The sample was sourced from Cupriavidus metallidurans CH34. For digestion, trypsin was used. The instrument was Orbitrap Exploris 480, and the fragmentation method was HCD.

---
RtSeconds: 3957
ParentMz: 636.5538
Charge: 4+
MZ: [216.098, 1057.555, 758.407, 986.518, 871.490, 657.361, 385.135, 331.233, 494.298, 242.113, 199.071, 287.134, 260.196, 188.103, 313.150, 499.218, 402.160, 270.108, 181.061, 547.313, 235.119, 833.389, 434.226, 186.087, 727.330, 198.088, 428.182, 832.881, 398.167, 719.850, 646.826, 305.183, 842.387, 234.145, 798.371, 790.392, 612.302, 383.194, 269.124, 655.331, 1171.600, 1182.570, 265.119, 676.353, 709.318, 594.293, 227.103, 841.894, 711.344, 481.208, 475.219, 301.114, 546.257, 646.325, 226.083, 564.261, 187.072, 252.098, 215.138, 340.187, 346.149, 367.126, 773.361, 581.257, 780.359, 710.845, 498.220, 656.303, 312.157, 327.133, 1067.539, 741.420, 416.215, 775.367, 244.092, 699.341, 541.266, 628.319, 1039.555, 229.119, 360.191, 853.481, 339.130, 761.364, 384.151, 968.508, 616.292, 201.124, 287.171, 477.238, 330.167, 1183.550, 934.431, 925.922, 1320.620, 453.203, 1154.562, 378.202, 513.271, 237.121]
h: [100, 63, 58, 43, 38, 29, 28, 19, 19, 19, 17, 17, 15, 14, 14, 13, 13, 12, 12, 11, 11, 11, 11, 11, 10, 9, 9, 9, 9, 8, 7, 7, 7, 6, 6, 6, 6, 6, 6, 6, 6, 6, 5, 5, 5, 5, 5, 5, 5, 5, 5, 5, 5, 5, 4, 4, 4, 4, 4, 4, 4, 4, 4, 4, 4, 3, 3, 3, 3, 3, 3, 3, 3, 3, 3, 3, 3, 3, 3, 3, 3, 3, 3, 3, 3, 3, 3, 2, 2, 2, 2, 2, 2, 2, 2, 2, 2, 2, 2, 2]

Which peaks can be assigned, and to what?
mz,ion
234.145,y2 +SK
305.183,y3 +A
434.226,y4 +E
547.313,y5 +I
676.353,y6 +E
790.392,y7 +N
235.119,b2 +HP
477.238,b4 +EI
541.266,b9 2+
655.331,b11 2+ +LD
719.850,b12 2+ +E
841.894,b14 2+ +ED
934.431,b16 2+ +AN
287.171,y3-H2O
416.215,y4-H2O
330.167,y6-NH3 2+
773.361,y7-NH3
346.149,b3-H2O
646.325,b11-H2O 2+
646.826,b11-NH3 2+
710.845,b12-H2O 2+
711.344,b12-NH3 2+
775.367,b13-H2O 2+
832.881,b14-H2O 2+
833.389,b14-NH3 2+
925.922,b16-NH3 2+

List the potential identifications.
HPEIVAYRDLDEEDANEIEASK, probability 0.99
Apparently also in the isolation window: TNADLTYYAIK [z=2] - b2 216.098, y2 260.196, b3 287.134, y3 331.233, b4 402.160, y4 494.298, b6 616.292, y5 657.361, y6 758.407, y7 871.490, y8 986.518, y9 1057.555, y10 1171.600